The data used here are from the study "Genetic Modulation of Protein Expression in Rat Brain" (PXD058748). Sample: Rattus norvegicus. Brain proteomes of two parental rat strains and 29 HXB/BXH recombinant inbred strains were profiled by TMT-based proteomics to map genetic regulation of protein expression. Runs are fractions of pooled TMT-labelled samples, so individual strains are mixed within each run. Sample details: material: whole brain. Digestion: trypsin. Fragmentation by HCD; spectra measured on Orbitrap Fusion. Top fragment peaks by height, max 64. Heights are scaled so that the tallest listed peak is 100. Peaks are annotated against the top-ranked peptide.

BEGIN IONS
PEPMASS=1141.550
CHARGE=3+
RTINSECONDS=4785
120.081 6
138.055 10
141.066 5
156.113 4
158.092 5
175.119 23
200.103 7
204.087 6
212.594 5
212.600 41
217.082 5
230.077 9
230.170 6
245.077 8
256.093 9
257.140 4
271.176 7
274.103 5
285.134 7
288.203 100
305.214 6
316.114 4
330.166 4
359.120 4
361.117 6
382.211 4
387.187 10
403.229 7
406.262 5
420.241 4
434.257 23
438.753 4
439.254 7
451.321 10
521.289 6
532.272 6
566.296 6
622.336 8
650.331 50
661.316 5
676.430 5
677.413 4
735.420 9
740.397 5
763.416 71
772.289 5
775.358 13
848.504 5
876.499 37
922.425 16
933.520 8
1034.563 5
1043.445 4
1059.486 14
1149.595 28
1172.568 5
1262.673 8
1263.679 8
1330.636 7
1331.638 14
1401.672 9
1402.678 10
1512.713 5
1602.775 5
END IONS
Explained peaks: 175.119 (y1); 288.203 (y2); 403.229 (y3); 532.272 (y4); 661.316 (y5); 775.358 (y6); 922.425 (y7); 1059.486 (y8); 1172.568 (y9); 1330.636 (y11); 1401.672 (y12); 434.257 (b1); 521.289 (b2); 650.331 (b3); 763.416 (b4); 876.499 (b5); 933.520 (b6); 1034.563 (b7); 1149.595 (b8); 1262.673 (b9); 158.092 (y1-NH3); 271.176 (y2-NH3); 1512.713 (y13-NH3); 406.262 (a1); 622.336 (a3); 735.420 (a4); 848.504 (a5); 200.103 (int(AQ)); 217.082 (int(SE)); 230.077 (int(ND)); 245.077 (int(DE)); 256.093 (int(GTD-H2O)); 257.140 (int(HF-CO)); 274.103 (int(GTD)); 285.134 (int(HF)); 316.114 (int(DEA)); 330.166 (int(SEL)); 359.120 (int(NDE)); 361.117 (int(MND)); 387.187 (int(LGTD)); 120.081 (imm(F)); 305.214 (intact tag); 1263.679 (b9 iso1); 1402.678 (y12 iso1)
Top hit: [TMTpro]-ESELLGTDLMNDEAAQAGTLHFNEEDLR
How sure: 99%
Elemental formula: C138[13C]7H229N37[15N]2O54S | Calculated monoisotopic mass: 3421.6268 Da | Intensity explained: 79% | Bonds covered: 20 of 27 | Protein match: Proenkephalin-B (Pdyn, P06300) | Location: 133-160 | Species: Rattus norvegicus | Neutral mass: 3421.628 Da | Stretches of unproven order: M10-Q16, G18-T19